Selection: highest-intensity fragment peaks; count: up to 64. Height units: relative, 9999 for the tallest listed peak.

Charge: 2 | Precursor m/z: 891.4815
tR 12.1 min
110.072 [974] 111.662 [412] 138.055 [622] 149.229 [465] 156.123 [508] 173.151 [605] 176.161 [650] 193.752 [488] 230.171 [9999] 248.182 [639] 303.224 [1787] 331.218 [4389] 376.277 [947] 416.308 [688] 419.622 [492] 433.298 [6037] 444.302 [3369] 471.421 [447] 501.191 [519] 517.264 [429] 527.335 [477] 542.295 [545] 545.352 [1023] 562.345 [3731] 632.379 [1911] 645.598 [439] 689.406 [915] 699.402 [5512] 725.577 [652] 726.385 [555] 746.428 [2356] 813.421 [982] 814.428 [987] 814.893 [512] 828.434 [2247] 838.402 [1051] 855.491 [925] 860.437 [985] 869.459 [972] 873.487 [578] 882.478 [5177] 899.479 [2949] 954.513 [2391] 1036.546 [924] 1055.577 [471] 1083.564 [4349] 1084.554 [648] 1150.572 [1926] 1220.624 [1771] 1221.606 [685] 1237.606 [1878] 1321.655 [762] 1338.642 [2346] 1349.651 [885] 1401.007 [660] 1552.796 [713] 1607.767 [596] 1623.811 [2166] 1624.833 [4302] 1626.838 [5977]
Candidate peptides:
1. (tmt)-TLTSGGHAEHEGK(tmt) (secure)
Calculated mass: 1780.9474 Da
Error: +0.6 ppm
Intensity explained: 70%
Cleavages seen: 12 of 12
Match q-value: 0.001
Protein: Cysteine-rich protein 1 (CRIP1, P50238)
Position in protein: 37-49
Order not shown by the fragments: none
Fragment matches:
110.072 [974](imm. H) 111.662 [412](none) 138.055 [622](none) 149.229 [465](none) 156.123 [508](none) 173.151 [605](none) 176.161 [650](none) 193.752 [488](none) 230.171 [9999](whole tag) 248.182 [639](none) 303.224 [1787](a1) 331.218 [4389](b1) 376.277 [947](y1) 416.308 [688](a2) 419.622 [492](none) 433.298 [6037](y2) 444.302 [3369](b2) 471.421 [447](none) 501.191 [519](none) 517.264 [429](none) 527.335 [477](b3-H2O) 542.295 [545](b9²⁺) 545.352 [1023](b3) 562.345 [3731](y3) 632.379 [1911](b4) 645.598 [439](none) 689.406 [915](b5) 699.402 [5512](y4) 725.577 [652](none) 726.385 [555](y12²⁺) 746.428 [2356](b6) 813.421 [982](none) 814.428 [987](none) 814.893 [512](none) 828.434 [2247](y5) 838.402 [1051](none) 855.491 [925](none) 860.437 [985](none) 869.459 [972](none) 873.487 [578](none) 882.478 [5177](parent-H2O²⁺) 899.479 [2949](y6) 954.513 [2391](b8) 1036.546 [924](y7) 1055.577 [471](none) 1083.564 [4349](b9) 1084.554 [648](none) 1150.572 [1926](y9) 1220.624 [1771](b10) 1221.606 [685](none) 1237.606 [1878](y10) 1321.655 [762](y11-NH3) 1338.642 [2346](y11) 1349.651 [885](b11) 1401.007 [660](none) 1552.796 [713](none) 1607.767 [596](none) 1623.811 [2166](none) 1624.833 [4302](none) 1626.838 [5977](none)

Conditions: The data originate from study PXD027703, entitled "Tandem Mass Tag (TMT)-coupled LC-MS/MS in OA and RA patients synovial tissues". Material from Homo sapiens was analysed. Conditions of this sample: run type: fraction series; material: synovial tissue; mixed groups: rheumatoid arthritis pools and osteoarthritis pools; extract: high pH reversed-phase peptide fraction. The digesting enzyme was trypsin. MS2 spectra: HCD, acquired on Q Exactive.